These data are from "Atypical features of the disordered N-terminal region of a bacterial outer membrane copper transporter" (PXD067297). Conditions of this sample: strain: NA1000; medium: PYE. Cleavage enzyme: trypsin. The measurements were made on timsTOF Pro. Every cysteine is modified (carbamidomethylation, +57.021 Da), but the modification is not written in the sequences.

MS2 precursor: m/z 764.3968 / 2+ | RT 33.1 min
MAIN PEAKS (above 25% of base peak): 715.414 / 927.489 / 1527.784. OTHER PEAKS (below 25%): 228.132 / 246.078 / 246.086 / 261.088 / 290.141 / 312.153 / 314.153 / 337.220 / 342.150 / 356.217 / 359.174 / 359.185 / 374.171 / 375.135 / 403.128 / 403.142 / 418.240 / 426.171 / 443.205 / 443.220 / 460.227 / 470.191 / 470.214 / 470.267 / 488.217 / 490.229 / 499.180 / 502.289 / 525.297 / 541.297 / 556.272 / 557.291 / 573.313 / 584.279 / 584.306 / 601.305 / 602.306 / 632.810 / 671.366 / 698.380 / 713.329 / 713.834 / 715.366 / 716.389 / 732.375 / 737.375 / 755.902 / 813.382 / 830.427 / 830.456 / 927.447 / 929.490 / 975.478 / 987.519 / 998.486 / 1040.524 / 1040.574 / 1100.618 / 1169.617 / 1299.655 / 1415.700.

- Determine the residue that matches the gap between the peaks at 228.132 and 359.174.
  With a residue mass of 131.040, methionine (M) matches the gap of 131.042.

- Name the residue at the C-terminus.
  Arginine [R].

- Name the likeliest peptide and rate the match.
  LNMELPDPTVKDR (confidence 0.99)

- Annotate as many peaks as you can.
  precursor at 1527.78; y8 at 927.49; y6 at 715.41; b4 at 488.22; y9 at 1040.57; y10 at 1169.62; b5-NH3 at 584.28; int. NME at 375.14; b5 at 601.31; b3 at 359.17; int. ME at 261.09; b7 at 813.38; y6-NH3 at 698.38; y2 at 290.14; y7 at 830.43; b3-NH3 at 342.15; b2 at 228.13; y3 at 418.24; int. PTVKD at 541.30

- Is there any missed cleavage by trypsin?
  The enzyme failed to cut after K11, giving a count of 1.

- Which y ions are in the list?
  y2, y3, y6, y7, y8, y9 and y10.